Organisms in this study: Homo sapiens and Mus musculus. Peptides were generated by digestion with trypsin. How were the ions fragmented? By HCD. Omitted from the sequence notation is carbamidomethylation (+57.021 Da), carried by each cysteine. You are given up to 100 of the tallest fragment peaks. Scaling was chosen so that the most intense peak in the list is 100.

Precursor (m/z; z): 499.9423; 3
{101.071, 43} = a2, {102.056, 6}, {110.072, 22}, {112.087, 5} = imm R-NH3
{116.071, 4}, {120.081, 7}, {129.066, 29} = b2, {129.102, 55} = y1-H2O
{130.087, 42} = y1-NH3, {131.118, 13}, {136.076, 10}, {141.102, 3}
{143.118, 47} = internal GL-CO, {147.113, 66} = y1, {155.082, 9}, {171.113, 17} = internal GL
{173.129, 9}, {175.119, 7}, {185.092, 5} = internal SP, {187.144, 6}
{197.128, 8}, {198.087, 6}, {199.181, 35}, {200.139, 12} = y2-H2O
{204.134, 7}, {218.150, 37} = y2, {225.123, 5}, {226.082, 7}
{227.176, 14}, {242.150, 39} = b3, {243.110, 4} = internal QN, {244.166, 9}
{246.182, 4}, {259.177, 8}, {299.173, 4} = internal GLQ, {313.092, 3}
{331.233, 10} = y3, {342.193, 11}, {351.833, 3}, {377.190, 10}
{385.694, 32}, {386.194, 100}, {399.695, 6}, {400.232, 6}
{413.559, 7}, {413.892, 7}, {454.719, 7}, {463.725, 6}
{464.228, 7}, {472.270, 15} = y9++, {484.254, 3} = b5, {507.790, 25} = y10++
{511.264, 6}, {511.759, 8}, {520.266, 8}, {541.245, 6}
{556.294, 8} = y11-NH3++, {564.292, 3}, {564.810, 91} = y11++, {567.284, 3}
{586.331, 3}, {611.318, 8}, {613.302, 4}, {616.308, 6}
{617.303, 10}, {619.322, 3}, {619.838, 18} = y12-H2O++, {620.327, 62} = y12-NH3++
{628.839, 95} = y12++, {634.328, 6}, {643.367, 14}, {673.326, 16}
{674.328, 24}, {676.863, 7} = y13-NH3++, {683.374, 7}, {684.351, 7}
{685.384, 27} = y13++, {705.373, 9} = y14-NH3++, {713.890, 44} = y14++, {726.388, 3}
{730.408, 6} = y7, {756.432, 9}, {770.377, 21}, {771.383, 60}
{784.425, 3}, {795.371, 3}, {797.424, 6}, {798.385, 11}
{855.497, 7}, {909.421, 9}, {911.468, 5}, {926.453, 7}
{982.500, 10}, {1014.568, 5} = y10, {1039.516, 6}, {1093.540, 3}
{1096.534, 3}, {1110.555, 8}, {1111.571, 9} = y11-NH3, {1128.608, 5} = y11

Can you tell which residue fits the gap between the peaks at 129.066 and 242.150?
A residue mass of 113.084, that of leucine or isoleucine (L/I), matches the observed gap of 113.084.

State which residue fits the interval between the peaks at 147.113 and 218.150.
The gap amounts to 71.037; the matching residue is alanine (A) at residue mass 71.037.

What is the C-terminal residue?
Lysine (K).

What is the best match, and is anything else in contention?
{"AGLQNAGRSPTNLAK": 0.99}